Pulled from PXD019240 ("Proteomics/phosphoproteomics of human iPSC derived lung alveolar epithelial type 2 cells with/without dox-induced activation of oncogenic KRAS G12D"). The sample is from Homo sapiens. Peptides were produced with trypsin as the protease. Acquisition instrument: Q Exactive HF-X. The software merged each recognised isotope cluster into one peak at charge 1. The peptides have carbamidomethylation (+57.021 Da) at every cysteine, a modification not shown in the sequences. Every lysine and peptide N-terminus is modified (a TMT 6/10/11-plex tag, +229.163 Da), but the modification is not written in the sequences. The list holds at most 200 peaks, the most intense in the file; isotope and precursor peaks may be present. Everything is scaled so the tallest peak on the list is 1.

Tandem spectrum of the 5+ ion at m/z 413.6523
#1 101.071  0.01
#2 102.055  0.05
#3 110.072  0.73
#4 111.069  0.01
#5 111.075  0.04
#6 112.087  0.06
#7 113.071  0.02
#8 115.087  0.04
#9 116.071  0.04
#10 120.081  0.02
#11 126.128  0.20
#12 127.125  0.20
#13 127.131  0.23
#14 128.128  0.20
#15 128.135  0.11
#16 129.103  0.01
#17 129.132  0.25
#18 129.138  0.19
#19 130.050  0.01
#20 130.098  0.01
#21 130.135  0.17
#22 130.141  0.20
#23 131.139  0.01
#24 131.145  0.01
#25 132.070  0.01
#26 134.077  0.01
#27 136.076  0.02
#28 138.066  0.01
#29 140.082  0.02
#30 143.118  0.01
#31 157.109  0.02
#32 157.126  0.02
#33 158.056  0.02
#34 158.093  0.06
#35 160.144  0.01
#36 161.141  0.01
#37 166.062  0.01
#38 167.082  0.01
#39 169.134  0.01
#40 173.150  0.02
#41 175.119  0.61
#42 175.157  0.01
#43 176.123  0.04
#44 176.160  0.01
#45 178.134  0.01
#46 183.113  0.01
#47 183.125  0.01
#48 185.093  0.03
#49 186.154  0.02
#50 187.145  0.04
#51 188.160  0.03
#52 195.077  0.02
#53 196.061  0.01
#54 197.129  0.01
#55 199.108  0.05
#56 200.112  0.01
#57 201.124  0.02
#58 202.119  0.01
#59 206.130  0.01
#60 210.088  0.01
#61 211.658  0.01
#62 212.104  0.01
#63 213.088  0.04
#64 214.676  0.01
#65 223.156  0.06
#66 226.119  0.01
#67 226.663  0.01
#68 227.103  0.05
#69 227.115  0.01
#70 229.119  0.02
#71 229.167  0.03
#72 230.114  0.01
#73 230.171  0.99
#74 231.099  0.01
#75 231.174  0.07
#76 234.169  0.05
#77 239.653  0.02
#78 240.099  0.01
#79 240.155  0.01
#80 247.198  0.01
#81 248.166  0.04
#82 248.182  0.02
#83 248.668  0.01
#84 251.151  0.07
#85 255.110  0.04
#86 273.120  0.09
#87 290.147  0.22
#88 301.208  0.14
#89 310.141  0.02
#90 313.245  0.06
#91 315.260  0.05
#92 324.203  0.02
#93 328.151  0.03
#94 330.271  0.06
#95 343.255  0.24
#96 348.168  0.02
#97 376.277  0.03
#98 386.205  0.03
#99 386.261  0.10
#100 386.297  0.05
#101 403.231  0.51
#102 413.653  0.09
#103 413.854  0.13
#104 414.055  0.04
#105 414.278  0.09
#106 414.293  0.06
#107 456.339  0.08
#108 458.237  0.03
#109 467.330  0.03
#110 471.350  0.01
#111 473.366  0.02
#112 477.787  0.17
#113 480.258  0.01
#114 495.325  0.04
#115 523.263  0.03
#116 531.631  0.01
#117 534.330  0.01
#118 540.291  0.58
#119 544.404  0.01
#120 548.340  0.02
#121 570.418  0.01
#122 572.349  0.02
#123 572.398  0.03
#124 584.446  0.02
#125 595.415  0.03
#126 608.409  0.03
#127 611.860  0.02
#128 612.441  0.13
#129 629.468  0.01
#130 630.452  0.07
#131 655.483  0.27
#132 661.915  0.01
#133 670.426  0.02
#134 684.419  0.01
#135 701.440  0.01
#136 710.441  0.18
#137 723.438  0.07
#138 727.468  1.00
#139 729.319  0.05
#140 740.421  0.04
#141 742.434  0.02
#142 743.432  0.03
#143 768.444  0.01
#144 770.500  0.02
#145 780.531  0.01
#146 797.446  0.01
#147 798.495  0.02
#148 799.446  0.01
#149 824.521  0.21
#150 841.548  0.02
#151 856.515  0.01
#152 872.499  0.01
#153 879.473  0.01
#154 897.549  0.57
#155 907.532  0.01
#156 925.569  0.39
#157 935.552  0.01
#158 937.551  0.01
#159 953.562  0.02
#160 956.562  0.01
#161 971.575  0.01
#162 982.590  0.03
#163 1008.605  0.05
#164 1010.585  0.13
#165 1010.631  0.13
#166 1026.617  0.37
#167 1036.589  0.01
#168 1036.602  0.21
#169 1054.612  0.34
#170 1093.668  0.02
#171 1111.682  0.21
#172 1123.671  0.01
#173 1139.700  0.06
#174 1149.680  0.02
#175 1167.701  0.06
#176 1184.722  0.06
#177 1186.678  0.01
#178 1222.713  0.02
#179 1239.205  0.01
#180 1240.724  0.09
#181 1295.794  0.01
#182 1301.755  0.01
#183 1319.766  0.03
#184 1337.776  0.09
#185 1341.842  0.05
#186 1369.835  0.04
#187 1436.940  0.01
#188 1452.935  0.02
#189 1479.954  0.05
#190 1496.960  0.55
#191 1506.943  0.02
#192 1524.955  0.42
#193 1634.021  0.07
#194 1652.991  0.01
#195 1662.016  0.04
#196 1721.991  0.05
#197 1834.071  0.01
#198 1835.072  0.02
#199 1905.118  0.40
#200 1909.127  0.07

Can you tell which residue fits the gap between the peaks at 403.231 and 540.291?
A gap of 137.060 fits histidine (H), residue mass 137.059.

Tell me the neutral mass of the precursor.
Result 2063.225 Da; calc: (m/z − 1.00728) × 5.

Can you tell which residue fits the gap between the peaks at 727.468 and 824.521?
Between the peaks lies a gap of 97.053, matching proline (P), for which the residue mass is 97.053.

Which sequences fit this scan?
LIRDPETIKHLDR [0.99]

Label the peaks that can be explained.
175.119: y1
290.147: y2
403.231: y3
202.119: y3++
540.291: y4
897.549: y5
1010.631: y6
1111.682: y7
1240.724: y8
1337.776: y9
1721.991: y12
343.255: b1
456.339: b2
612.441: b3
727.468: b4
824.521: b5
953.562: b6
1054.612: b7
1167.701: b8
1524.955: b9
1662.016: b10
157.109: y1-H2O
158.093: y1-NH3
273.120: y2-NH3
386.205: y3-NH3
523.263: y4-NH3
1093.668: y7-H2O
1222.713: y8-H2O
611.860: y8-H2O++
1319.766: y9-H2O
595.415: b3-NH3
710.441: b4-NH3
935.552: b6-H2O
1036.602: b7-H2O
1149.680: b8-H2O
1506.943: b9-H2O
315.260: a1
584.446: a3
925.569: a6
1026.617: a7
1139.700: a8
1496.960: a9
1634.021: a10
413.653: precursor^5
185.093: int(DP-CO)
199.108: int(PE-CO)
201.124: int(LD-CO)
213.088: int(DP)
223.156: int(HL-CO)
227.103: int(PE)
229.119: int(LD)
231.099: int(ET)
251.151: int(HL)
310.141: int(PET-H2O)
328.151: int(PET)
467.330: int(KH-CO)
471.350: int(IK)
495.325: int(KH)
572.398: int(TIK)
608.409: int(IKH)
701.440: int(ETIK)
723.438: int(KHLD)
798.495: int(PETIK)
102.055: E immonium
110.072: H immonium
112.087: R-NH3 immonium
230.171: whole tag
126.128: reporter ion
127.125: reporter ion
127.131: reporter ion
128.128: reporter ion
128.135: reporter ion
129.132: reporter ion
129.138: reporter ion
130.135: reporter ion
130.141: reporter ion
131.139: reporter ion
131.145: reporter ion
111.075: H immonium isotope
176.123: y1 isotope
200.112: int(PE-CO) isotope
231.174: whole tag isotope
413.854: precursor^5 isotope
414.055: precursor^5 2nd isotope

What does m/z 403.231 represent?
Ion: y3. m/z: 403.231. Corresponds to the last 3 residues (LDR), charge 1+.